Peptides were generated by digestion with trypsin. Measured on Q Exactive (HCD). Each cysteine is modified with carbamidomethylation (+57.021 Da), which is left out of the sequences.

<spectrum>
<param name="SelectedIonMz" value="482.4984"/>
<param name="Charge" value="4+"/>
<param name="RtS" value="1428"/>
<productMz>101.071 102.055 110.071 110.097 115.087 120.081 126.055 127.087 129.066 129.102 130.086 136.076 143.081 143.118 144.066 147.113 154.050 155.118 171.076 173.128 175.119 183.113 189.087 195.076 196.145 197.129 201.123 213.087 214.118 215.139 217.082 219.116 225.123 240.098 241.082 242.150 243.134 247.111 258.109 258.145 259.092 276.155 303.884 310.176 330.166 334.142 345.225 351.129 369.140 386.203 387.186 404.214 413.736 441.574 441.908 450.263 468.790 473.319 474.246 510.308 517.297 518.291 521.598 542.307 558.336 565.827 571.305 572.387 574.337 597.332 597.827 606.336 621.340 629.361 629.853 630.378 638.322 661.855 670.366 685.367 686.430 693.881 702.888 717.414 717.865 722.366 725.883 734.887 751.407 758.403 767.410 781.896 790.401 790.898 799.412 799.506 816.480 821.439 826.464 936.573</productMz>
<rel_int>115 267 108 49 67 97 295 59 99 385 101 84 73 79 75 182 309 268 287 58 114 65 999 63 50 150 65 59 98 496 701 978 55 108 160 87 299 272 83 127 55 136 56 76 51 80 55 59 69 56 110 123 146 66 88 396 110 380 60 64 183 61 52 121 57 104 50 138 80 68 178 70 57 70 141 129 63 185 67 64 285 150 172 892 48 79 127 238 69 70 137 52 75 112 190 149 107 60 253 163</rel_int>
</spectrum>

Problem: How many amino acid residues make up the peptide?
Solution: Peptide length = 16 residues.

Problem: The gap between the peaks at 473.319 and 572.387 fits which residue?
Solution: The observed gap, 99.068, agrees with the residue mass of valine (V), 99.068.

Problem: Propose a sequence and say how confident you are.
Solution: SELEEQQM[+15.9949]HLNVGLRK
Match probability: 0.99
Not ruled out: nothing close

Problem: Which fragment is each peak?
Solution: a2 (189.087) | b2 (217.082) | y1-H2O (129.102) | y4 (473.319) | y6 (686.430) | immonium E (102.055) | y12 2+ (734.887) | y13 2+ (799.412) | y11-NH3 2+ (661.855) | y1 (147.113) | y10-NH3 2+ (597.827) | y12-CH4SO 2+ (702.888) | y8 (936.573) | y5 (572.387) | y13-CH4SO 2+ (767.410) | y12-H2O 2+ (725.883) | y9 2+ (542.307) | immonium Q (101.071) | y13-NH3 2+ (790.898) | y8 2+ (468.790) | immonium H (110.071) | y1-NH3 (130.086) | y10-CH4SO 2+ (574.337) | y13-H2O 2+ (790.401) | y10 2+ (606.336) | y11 2+ (670.366) | y9-CH4SO 2+ (510.308) | b3 (330.166)

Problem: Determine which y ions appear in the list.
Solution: y1, y4, y5, y6, y8, y9, y10, y11, y12 and y13.